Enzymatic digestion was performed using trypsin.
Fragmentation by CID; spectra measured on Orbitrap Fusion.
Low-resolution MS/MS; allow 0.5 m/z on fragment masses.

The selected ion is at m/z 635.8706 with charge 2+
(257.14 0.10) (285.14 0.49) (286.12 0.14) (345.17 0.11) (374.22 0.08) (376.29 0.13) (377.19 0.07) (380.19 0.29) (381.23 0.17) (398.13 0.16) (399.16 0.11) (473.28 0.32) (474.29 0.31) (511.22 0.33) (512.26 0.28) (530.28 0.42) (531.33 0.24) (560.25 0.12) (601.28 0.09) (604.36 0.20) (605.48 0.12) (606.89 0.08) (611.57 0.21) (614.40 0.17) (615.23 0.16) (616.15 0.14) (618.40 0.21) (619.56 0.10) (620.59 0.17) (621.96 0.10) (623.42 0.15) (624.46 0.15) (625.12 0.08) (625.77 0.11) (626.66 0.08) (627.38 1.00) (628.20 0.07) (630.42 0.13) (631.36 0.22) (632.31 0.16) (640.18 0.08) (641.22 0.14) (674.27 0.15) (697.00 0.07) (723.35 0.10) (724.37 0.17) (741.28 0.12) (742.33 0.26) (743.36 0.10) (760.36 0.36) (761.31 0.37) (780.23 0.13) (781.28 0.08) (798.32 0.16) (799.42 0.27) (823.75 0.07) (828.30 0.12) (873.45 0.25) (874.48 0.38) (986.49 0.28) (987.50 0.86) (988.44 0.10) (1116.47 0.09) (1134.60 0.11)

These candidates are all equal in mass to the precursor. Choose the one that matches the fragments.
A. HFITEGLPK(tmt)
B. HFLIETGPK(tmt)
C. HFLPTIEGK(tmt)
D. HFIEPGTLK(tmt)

Choice B (HFLIETGPK(tmt)).

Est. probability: 99%
Fragment matches:
| m/z | ion |
|---|---|
| 285.14 | b2 |
| 530.28 | y3 |
| 760.36 | y5 |
| 511.22 | b4 |
| 473.28 | y2 |
| 380.19 | b3-H2O |
| 986.49 | y7 |
| 742.33 | y5-H2O |
| 873.45 | y6 |
| 631.36 | y4 |
| 798.32 | b7 |
| 398.13 | b3 |
| 376.29 | y1 |
| 741.28 | b6 |
| 723.35 | b6-H2O |
| 257.14 | a2 |
| 640.18 | b5 |